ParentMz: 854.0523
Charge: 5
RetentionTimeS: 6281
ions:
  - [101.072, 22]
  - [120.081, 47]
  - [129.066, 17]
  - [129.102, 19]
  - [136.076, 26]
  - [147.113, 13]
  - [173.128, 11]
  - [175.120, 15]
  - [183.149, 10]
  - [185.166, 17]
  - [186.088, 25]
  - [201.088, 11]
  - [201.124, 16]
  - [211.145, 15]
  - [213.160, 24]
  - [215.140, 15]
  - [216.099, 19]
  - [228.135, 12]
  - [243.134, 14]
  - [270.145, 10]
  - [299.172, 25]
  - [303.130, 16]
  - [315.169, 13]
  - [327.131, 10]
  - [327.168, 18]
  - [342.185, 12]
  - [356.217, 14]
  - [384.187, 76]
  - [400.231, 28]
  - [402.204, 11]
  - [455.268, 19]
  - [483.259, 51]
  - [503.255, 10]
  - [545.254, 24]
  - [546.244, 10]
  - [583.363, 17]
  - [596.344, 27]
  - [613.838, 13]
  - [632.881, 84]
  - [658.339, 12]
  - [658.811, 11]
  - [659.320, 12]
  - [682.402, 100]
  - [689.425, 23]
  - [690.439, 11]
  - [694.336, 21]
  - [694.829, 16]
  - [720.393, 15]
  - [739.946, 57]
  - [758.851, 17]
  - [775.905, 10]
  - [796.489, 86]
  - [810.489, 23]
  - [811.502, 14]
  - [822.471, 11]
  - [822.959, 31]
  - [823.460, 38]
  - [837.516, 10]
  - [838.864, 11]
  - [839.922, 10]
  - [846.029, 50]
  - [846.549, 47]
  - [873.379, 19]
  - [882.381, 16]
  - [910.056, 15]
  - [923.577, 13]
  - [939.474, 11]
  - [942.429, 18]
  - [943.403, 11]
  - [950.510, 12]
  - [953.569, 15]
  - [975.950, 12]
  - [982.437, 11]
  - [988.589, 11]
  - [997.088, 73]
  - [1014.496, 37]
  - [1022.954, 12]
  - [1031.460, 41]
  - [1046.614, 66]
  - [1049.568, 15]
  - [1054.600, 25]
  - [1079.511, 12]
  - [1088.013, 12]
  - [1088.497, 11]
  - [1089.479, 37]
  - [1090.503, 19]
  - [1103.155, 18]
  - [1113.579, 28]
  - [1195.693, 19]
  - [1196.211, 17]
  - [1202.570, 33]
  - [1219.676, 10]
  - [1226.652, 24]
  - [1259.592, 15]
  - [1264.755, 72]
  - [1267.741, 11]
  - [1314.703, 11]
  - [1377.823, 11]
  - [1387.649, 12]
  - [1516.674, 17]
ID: TPELRDDDFLGGAEC[Carbamidomethyl]SLGQIVSSQVLTLPLMLKPGKPAGR
Probability correct: 0.99
Modified residues: carbamidomethylation on C15
Formula: C186H309N51O59S2
Monoisotopic mass: 4265.2188 Da
Mass error: +1.5 ppm
Matched intensity: 66%
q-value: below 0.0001
Organism: Homo sapiens
Precursor neutral mass: 4265.225 Da
Order not shown by the fragments: T1-R5, G18-Q19, P29-L30, P34-K36, P37-G39
Interpreted peaks: imm(Q) at 101.072 | imm(F) at 120.081 | int GA at 129.066 | int SL-CO at 173.128 | y1 at 175.120 | int LP-CO at 183.149 | int IV-CO at 185.166 | int GQ at 186.088 | int AE at 201.088 | int SL at 201.124 | int LP at 211.145 | int IV at 213.160 | int LT at 215.140 | int SQ at 216.099 | y7^3 at 228.135 | int EL at 243.134 | b5^2 at 299.172 | int SSQ at 303.130 | int SQV at 315.169 | int PLM at 342.185 | y4 at 400.231 | int LPLM at 455.268 | b9^2 at 545.254 | int PLMLK at 583.363 | y12^2 at 632.881 | b12^2 at 658.811 | y7 at 682.402 | y13^2 at 689.425 | b13^2 at 694.336 | y14^2 at 739.946 | b14^2 at 758.851 | y15^2 at 796.489 | y8 at 810.489 | y16-NH3^2 at 837.516 | b15^2 at 838.864 | y16^2 at 846.029 | b16-H2O^2 at 873.379 | b16^2 at 882.381 | y17^2 at 910.056 | y9 at 923.577 | b8 at 942.429 | y18^2 at 953.569 | y19-NH3^2 at 988.589 | y19^2 at 997.088 | b19-NH3^2 at 1022.954 | b19^2 at 1031.460 | y20^2 at 1046.614 | y10 at 1054.600 | b20-NH3^2 at 1079.511 | b20^2 at 1088.013 | b9 at 1089.479 | y21^2 at 1103.155 | y23^2 at 1195.693 | b10 at 1202.570 | b11 at 1259.592 | y12 at 1264.755 | y13 at 1377.823 | b13 at 1387.649 | b14 at 1516.674

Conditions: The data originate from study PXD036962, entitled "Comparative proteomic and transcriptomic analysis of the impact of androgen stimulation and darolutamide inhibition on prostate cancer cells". Material from Homo sapiens was analysed. Sample conditions: strain: VCaP; material: prostate cancer cell line. The digest was prepared with trypsin. The spectra come from Q Exactive Plus, and fragmentation was by HCD.